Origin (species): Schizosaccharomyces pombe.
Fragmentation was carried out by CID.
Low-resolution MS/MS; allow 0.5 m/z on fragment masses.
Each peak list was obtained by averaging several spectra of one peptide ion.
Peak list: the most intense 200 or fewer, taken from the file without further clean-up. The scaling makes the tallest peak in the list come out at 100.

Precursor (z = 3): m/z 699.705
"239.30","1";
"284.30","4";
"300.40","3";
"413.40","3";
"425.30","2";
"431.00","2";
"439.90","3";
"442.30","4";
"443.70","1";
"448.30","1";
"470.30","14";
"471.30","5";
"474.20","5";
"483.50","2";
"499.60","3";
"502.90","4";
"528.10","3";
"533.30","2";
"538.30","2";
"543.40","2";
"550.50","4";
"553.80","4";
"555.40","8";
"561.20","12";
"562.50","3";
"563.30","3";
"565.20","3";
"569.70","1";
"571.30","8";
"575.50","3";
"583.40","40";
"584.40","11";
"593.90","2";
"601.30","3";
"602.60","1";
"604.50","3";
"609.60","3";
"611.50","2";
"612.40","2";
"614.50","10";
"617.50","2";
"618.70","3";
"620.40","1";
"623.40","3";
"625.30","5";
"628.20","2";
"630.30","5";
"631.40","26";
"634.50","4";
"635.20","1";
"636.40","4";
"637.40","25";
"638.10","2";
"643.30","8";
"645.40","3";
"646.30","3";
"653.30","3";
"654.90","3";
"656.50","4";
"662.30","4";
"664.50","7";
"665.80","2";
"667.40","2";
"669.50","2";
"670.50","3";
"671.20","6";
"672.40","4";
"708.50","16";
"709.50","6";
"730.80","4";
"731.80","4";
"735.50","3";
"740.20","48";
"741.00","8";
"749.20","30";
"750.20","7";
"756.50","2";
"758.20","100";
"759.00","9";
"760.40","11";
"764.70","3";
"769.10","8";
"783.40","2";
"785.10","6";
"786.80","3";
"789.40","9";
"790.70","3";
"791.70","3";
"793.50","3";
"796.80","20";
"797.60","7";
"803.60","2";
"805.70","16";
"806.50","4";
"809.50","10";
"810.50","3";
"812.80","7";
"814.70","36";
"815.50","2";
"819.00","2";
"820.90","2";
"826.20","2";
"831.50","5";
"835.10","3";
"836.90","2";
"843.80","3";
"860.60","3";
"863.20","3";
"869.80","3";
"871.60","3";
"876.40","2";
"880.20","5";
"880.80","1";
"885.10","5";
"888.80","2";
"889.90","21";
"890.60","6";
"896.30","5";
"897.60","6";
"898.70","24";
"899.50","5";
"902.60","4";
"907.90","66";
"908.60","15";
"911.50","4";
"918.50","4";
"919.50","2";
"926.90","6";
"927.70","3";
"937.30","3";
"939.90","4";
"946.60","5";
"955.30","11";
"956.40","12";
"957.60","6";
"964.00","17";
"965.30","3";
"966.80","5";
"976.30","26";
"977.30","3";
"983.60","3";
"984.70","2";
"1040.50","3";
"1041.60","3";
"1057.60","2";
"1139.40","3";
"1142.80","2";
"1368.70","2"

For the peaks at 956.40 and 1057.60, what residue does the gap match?
The observed gap, 101.20, agrees with the residue mass of threonine (T), 101.05.

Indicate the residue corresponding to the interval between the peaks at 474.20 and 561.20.
gap=87.00; residue=serine (S); residue mass=87.03

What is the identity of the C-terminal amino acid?
The residue is lysine (K).

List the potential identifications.
GIIWIPLYTGSSTFSNNVK, 0.99

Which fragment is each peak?
284.30 → b3
470.30 → b4
471.30 → b4 iso1
474.20 → y4
561.20 → y5
571.30 → y11^2
583.40 → b5
584.40 → b5 iso1
708.50 → y6
758.20 → y14^2
760.40 → b14-H2O^2 or b14-NH3^2
769.10 → b14^2
793.50 → b7
805.70 → y15-H2O^2
809.50 → y7
810.50 → y7 iso1
814.70 → y15^2
898.70 → y16-H2O^2
907.90 → y16^2
955.30 → y17-H2O^2
956.40 → b8
957.60 → b8 iso1
964.00 → y17^2
976.30 → b18^2
983.60 → y9
1040.50 → y10
1057.60 → b9

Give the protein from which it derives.
Pre-rRNA-processing protein crb3/ipi3 (crb3, Q10272), residues 240 to 258.